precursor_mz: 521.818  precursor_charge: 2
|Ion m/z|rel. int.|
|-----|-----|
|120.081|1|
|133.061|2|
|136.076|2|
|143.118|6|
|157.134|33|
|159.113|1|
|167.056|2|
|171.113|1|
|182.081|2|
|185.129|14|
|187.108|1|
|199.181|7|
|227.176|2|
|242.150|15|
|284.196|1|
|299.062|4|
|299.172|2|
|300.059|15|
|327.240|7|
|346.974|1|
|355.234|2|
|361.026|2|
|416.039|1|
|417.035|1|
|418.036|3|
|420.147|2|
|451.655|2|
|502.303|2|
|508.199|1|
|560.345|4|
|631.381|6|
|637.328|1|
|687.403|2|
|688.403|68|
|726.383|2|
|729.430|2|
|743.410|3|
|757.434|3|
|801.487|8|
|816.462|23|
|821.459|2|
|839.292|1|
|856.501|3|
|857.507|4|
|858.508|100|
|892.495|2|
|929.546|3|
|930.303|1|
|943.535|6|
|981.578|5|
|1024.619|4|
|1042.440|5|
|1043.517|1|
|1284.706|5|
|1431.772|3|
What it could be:
1) IISNLFLGR(+10.01) (near certain, 99%)
Modified residues: a heavy SILAC label on R9 | Chemical formula: C42[13C]6H81N9[15N]4O12 | Calculated monoisotopic mass: 1041.6210 Da | Intensity explained: 63% | From protein: Unconventional myosin-XVIIIa (MYO18A, Q92614) | Species: Homo sapiens
What each peak is: y1 +R(+10.01) at 185.129, y2 +G at 242.150, y3 +L at 355.234, y4 +F at 502.303, y6 +NL at 729.430, y7 +S at 816.462, y8 +I at 929.546, b2 +II at 227.176, b6 at 688.403, b7 +L at 801.487, b8 +G at 858.508, a2 at 199.181, LG-CO internal at 143.118, LG internal at 171.113, immonium F at 120.081

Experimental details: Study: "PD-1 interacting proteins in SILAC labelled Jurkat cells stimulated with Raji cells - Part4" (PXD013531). Sample from Homo sapiens. Sample conditions: strain: Jurkat T cells with heavy-labelled Raji B cells; material: PD-1-OST affinity-purified complexes from cell lysate; extract: Strep-Tactin affinity purification. Cleaved with trypsin. The spectra were recorded on Orbitrap Fusion Lumos. Processing: isotope clusters collapsed and converted to charge 1; other peaks left as measured.